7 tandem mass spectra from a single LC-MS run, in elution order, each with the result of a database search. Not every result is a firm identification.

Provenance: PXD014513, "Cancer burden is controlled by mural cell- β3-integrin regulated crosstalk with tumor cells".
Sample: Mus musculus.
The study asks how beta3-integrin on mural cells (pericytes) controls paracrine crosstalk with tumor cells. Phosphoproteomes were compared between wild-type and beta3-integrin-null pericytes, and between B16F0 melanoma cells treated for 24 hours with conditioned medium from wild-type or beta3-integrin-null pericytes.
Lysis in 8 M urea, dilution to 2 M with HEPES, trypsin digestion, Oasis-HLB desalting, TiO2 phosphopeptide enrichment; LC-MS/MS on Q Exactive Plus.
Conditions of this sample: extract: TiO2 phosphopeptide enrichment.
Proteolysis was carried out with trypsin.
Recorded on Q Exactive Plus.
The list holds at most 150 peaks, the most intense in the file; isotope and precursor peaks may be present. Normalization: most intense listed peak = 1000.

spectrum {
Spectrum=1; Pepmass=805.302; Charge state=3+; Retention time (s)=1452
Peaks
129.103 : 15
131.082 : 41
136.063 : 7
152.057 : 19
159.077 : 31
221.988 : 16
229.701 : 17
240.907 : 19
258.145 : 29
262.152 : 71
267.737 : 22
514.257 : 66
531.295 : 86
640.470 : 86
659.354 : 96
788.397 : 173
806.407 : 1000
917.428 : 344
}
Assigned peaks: y4 (531.295), y5 (659.354), y6 (788.397), y7 (917.428), b2 (159.077), y1-H2O (129.103), y2-NH3 (258.145), a2 (131.082)
Top candidate: SAS[+79.9663]N[+0.9840]GS[+79.9663]KTDTEEEEEQQQQK
Confidence: leaning

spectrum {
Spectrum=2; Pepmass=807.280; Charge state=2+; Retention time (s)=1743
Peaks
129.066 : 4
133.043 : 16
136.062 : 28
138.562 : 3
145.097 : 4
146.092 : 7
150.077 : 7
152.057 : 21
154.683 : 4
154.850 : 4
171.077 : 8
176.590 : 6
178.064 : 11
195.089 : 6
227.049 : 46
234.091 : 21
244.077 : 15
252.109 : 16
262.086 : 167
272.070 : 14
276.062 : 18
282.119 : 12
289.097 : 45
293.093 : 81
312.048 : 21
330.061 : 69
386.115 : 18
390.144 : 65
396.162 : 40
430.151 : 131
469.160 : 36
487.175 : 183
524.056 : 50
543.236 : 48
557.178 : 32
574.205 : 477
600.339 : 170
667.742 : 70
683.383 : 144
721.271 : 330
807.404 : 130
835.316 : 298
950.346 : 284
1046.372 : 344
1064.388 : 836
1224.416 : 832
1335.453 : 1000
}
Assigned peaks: y2 (293.093), y3 (430.151), y4 (487.175), y5 (574.205), y6 (721.271), y7 (835.316), y8 (950.346), y9 (1064.388), y10 (1224.416), b2 (262.086), b3 (390.144), y2-NH3 (276.062), y4-H2O (469.160), y5-NH3 (557.178), y9-H2O (1046.372), y11-NH3 (1335.453), y11-H2O^2+ (667.742), b2-H2O (244.077), a2 (234.091), internal GH (195.089), internal HN (252.109), internal SGH (282.119), internal C[+57.0215]Q (289.097), internal SGHN (396.162), imm C(cam) (133.043)
Top candidate: TC[+57.0215]QC[+57.0215]NDNFSGHNC[+57.0215]
Confidence: confident
Elemental formula: C60H88N22O25S3

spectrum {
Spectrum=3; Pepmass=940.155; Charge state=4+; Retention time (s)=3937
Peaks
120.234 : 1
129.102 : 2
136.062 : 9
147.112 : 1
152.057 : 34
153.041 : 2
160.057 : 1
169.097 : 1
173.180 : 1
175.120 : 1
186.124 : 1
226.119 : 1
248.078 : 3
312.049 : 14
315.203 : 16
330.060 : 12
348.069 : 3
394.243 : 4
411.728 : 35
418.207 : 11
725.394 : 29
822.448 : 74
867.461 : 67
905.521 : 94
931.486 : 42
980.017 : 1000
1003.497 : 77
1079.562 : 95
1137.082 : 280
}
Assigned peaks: y1 (175.120), y3 (418.207), y6 (725.394), y7 (822.448), y7^2+ (411.728), y15^2+ (867.461), y16^2+ (931.486), y17^2+ (980.017), y19^2+ (1079.562), y20^2+ (1137.082), internal QP (226.119)
Top candidate: KS[+79.9663]PSS[+79.9663]ES[+79.9663]EAENVDAQPQSTVRPEEIPPIPENR
Confidence: doubtful
Other possibilities: KS[+79.9663]PS[+79.9663]SES[+79.9663]EAENVDAQPQSTVRPEEIPPIPENR [doubtful]; KS[+79.9663]PS[+79.9663]S[+79.9663]ESEAENVDAQPQSTVRPEEIPPIPENR [doubtful]; KSPS[+79.9663]S[+79.9663]ES[+79.9663]EAENVDAQPQSTVRPEEIPPIPENR [doubtful]
Localization is not certain.

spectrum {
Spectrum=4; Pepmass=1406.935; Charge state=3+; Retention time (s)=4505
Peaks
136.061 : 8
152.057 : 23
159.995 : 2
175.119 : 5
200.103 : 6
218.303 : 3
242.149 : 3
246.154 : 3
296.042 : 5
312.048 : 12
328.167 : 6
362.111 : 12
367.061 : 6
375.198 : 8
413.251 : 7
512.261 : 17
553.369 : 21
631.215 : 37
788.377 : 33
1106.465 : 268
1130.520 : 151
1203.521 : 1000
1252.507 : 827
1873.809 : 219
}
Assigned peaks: y1 (175.119), y2 (246.154), y3 (375.198), y4 (512.261), y6 (788.377), y9 (1130.520), y15 (1873.809), y21^2+ (1252.507), b2 (200.103), b4 (328.167), y19-H3PO4^2+ (1106.465), y21-H3PO4^2+ (1203.521), internal AGL (242.149), internal PPS[+79.9663] (362.111), internal PPS[+79.9663]PGD (631.215)
Top candidate: AQAGLTATDENEDDLGLPPS[+79.9663]PGDSSYYQDQVDEFHEAR picked at isotope +1
Confidence: tentative

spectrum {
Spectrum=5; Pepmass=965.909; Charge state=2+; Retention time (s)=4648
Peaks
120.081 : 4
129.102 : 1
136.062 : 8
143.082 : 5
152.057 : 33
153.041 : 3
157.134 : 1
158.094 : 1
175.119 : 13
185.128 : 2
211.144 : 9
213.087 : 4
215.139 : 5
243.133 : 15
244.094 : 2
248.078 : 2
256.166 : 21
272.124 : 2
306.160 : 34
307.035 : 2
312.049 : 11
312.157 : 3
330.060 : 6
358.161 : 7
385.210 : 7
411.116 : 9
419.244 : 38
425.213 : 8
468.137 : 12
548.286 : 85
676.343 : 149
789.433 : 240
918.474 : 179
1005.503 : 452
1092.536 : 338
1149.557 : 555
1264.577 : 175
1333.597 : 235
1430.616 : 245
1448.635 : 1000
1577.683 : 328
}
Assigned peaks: y1 (175.119), y2 (306.160), y3 (419.244), y4 (548.286), y5 (676.343), y6 (789.433), y7 (918.474), y8 (1005.503), y9 (1092.536), y10 (1149.557), y11 (1264.577), b2 (143.082), b3 (256.166), b4 (385.210), y1-NH3 (158.094), y12-H3PO4 (1333.597), y13-H3PO4 (1448.635), y14-H3PO4 (1577.683), internal AL-CO (157.134), internal AL (185.128), internal LE-CO (215.139), internal LE (243.133), internal LED (358.161)
Top candidate: AALEDS[+79.9663]N[+0.9840]GSSELQEIMR
Confidence: fairly confident
Elemental formula: C74H124N21O35PS

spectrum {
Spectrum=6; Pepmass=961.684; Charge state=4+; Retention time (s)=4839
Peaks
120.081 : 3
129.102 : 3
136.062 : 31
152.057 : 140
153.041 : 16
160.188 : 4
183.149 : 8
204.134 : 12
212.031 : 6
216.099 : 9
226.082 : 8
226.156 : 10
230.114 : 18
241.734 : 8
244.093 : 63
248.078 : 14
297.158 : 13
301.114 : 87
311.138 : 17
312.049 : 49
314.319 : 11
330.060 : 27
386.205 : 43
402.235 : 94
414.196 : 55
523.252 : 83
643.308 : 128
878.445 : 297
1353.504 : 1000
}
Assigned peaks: y2 (204.134), y4 (402.235), y12 (1353.504), b2 (244.093), b3 (301.114), b4 (414.196), b6 (643.308), y1-H2O (129.102), b2-H2O (226.082), a2 (216.099), a4 (386.205), internal PK (226.156), internal TQ (230.114), imm F (120.081)
Top candidate: NEGITQPLPDSPKPMGTDQAIDALSSDFTC[+57.0215]SS[+79.9663]PTGK picked at isotope +1
Confidence: doubtful
Other possibilities: NEGITQPLPDS[+79.9663]PKPMGTDQAIDALSSDFTC[+57.0215]SSPTGK picked at isotope +1 [doubtful]; NEGITQPLPDSPKPMGTDQAIDALSSDFTC[+57.0215]S[+79.9663]SPTGK picked at isotope +1 [doubtful]; NEGITQPLPDSPKPMGTDQAIDALSS[+79.9663]DFTC[+57.0215]SSPTGK picked at isotope +1 [doubtful]
Localization is not certain.

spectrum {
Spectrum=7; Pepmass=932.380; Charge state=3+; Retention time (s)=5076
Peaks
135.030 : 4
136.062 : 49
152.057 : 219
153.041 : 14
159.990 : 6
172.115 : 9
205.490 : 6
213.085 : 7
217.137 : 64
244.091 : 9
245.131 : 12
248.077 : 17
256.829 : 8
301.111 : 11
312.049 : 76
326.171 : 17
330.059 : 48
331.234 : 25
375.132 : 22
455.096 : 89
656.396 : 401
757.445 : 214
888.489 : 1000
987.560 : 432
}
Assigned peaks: y3 (331.234), y6 (656.396), y7 (757.445), y8 (888.489), y9 (987.560), b2 (245.131), a2 (217.137), internal PD (213.085), internal NE (244.091), internal PDI (326.171)
Top candidate: MIGDDEDAYSDS[+79.9663]EGNEVMTPDILAK
Confidence: doubtful
Other possibilities: MIGDDEDAYS[+79.9663]DSEGNEVMTPDILAK [doubtful]; MIGDDEDAY[+79.9663]SDSEGNEVMTPDILAK [doubtful]
Localization is not certain.